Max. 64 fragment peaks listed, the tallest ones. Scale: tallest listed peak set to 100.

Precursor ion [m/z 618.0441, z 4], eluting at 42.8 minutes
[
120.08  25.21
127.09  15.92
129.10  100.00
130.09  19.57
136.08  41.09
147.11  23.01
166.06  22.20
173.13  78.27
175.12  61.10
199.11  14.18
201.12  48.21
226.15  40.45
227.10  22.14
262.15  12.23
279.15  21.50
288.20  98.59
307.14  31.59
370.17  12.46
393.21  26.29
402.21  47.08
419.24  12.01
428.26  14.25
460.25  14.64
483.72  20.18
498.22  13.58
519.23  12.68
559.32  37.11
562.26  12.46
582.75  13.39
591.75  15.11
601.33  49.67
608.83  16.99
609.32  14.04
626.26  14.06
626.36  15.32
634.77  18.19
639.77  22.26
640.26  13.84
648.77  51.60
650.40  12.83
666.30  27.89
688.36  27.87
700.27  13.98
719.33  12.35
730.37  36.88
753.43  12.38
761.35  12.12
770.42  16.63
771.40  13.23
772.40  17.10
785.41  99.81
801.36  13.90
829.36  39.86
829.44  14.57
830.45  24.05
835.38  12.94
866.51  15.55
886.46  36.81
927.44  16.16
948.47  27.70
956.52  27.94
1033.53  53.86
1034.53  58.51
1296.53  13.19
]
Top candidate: (carb)-RGDFFYHSENPKYPEVGDLR - confident, 99%
Modifications: carbamylation on the N-terminus | Formula: C111H157N31O34 | Theoretical neutral mass: 2468.1509 Da | Bond coverage: 13 of 19 | Taxon: Homo sapiens | Neutral mass: 2468.147 Da
Fragment matches: F immonium (120.08); Y immonium (136.08); y1 (175.12); y2 (288.20); y7++ (393.21); y4 (460.25); b7++ (483.72); int PEVGD (498.22); b4 (519.23); y5 (559.32); b13+++ (562.26); b9-H2O++ (582.75); b9++ (591.75); b10-H2O++ (639.77); b10-NH3++ (640.26); b10++ (648.77); b5 (666.30); y6 (688.36); b12++ (761.35); y7 (785.41); a6 (801.36); b6 (829.36); y8 (948.47); b10 (1296.53)

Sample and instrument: The sample originates from Homo sapiens. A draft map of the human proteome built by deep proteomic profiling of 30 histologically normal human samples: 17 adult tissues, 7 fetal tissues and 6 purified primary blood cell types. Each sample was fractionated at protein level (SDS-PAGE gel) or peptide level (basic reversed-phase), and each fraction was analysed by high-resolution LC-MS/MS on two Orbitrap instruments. Sample conditions: clinical group: histologically normal; time: adult; material: natural killer cells; extract: basic reversed-phase peptide fractionation; method: basic reversed-phase fractionation, LTQ Orbitrap Elite; fraction: 10. The proteins were cleaved with trypsin. Ions fragmented via HCD.